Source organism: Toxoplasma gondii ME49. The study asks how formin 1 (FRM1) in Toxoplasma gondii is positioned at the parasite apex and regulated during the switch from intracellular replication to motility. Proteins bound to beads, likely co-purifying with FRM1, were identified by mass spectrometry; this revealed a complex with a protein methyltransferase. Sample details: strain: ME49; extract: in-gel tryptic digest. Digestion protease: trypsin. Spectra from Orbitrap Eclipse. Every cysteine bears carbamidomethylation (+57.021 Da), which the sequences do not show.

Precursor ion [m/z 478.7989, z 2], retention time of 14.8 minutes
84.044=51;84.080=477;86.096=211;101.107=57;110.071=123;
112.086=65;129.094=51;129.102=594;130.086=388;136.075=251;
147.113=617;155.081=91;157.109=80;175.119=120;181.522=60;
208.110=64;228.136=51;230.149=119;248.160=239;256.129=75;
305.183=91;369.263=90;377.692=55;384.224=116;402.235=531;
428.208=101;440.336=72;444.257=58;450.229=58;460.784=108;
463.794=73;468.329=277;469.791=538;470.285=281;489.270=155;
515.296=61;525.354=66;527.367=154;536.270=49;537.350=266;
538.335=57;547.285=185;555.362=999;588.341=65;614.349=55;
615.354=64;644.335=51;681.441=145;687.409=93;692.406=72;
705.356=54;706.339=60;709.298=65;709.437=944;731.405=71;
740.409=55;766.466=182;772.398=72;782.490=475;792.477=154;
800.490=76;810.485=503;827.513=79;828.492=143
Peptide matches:
1. RIVVSPGTK	secure
Error: +1.9 ppm; Matched intensity: 78%; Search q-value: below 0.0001; From protein: C3H1-type domain-containing protein (TGME49_306400, S8G6X4); Taxon: Toxoplasma gondii
Fragment matches:
Imm-K-NH3	84.080
Imm-L/I	86.096
Imm-K	101.107
Imm-R-NH3	112.086
y1-H2O	129.102
y1-NH3	130.086
y1	147.113
int(PG)	155.081
y2-H2O	230.149
y2	248.160
int(PGT)	256.129
y3	305.183
b3	369.263
y4-H2O	384.224
y4	402.235
a4	440.336
b4	468.329
p-H2O++	469.791
p-NH3++	470.285
y5	489.270
a5	527.367
b5-H2O	537.350
b5-NH3	538.335
b5	555.362
y6	588.341
a7	681.441
y7	687.409
b7-NH3	692.406
b7	709.437
a8	782.490
b8-H2O	792.477
y8	800.490
b8	810.485